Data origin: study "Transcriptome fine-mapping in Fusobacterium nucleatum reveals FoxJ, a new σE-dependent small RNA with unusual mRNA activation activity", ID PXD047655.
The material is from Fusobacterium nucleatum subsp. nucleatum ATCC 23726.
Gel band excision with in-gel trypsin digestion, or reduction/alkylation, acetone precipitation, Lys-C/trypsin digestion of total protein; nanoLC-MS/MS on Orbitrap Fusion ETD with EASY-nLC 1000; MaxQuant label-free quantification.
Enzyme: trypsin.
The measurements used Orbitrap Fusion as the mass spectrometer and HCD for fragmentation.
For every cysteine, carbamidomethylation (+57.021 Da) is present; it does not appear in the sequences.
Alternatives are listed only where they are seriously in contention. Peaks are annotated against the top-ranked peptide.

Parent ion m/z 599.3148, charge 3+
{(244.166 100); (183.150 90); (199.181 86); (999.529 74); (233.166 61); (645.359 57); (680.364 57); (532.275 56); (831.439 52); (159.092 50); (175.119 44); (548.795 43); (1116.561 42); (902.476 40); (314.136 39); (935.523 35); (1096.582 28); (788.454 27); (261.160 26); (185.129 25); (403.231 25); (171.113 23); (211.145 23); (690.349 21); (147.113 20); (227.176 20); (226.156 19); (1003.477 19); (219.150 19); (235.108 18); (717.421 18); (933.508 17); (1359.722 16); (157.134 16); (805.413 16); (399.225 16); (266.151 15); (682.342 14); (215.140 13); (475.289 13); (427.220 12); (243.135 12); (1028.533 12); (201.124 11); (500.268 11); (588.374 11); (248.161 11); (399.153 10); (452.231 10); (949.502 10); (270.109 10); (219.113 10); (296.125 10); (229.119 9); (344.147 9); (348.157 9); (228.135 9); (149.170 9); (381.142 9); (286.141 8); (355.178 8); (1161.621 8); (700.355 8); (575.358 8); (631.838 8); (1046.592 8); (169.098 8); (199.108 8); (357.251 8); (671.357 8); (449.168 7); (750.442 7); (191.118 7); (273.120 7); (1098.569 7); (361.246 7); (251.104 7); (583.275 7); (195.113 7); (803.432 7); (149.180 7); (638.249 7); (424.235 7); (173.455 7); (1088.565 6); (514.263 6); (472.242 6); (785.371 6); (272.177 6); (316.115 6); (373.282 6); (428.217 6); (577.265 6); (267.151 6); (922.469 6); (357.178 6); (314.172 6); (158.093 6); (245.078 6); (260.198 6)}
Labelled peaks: 157.134 a2; 158.093 y1-17; 159.092 immonium W; 175.119 y1; 185.129 b2; 266.151 int. PPA; 273.120 y2-17; 316.115 int. EDA; 344.147 int. VED; 355.178 int. PAW; 403.231 y3; 452.231 int. PPAW; 500.268 y8(2+); 514.263 y4-18; 532.275 y4; 548.795 y9(2+); 645.359 y5; 682.342 b7-18; 700.355 b7; 831.439 y6; 902.476 y7; 999.529 y8; 1096.582 y9
Proposed peptide: LAVEDATPPAWLELDR
Match confidence: 98%
PTMs: none
Calculated monoisotopic mass: 1794.9152 Da
Error: +4.1 ppm
Matched intensity: 33%
Backbone bonds with an ion: 9 of 15
Protein match: Small ribosomal subunit protein uS4 (rpsD, Q8RE43)
Protein positions: 149-164
Protein's organism: Fusobacterium nucleatum
Precursor neutral mass: 1794.923 Da
Likely interfering peptide: LFFAELNLTK (2+, m/z 598.34): 147.113 y1; 248.161 y2; 261.160 b2; 361.246 y3; 475.289 y4; 588.374 y5; 717.421 y6; 788.454 y7; 935.523 y8